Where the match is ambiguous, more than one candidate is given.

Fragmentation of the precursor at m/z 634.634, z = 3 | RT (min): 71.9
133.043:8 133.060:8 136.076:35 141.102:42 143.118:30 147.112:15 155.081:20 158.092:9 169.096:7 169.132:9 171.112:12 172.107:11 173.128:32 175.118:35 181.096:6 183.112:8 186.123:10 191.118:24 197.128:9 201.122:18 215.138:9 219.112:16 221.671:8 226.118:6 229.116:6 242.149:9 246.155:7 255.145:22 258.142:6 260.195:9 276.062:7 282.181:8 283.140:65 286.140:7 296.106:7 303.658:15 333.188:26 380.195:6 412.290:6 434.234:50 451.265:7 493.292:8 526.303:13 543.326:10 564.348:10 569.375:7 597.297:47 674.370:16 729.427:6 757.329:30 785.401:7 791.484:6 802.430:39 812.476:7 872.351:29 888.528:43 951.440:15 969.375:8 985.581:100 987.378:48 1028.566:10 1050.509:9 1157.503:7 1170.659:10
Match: K(cam)LLMMAGIDDC(cam)YTSAR
Posterior probability: 60%
Also possible: (cam)-KLLMMAGIDDC(cam)YTSAR (30%)
Localization is not certain.
Protein match: Small ribosomal subunit protein uS5 (RPS2, P15880)
Position in protein: 212-227
Protein's organism: Homo sapiens
Peak annotations under the best match:
434.234	y4
987.378	y8
597.297	y5
141.102	b2-H2O++
802.430	b7
136.076	immonium Y
175.118	y1
143.118	int GI-CO
757.329	y6
872.351	y7
333.188	y3
201.122	int ID-CO
674.370	b5
951.440	p++
526.303	b4-NH3
171.112	int GI
543.326	b4
242.149	int AGI
158.092	y1-NH3
133.043	immonium C(cam)
282.181	b2-NH3
969.375	y8-H2O
276.062	int DC(cam)
785.401	b7-NH3
286.140	int GID
246.155	y2
229.116	int ID
412.290	b3

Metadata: The study's record names Caenorhabditis elegans and Homo sapiens. The protease here was trypsin. MS2 spectra: HCD, acquired on Q Exactive HF.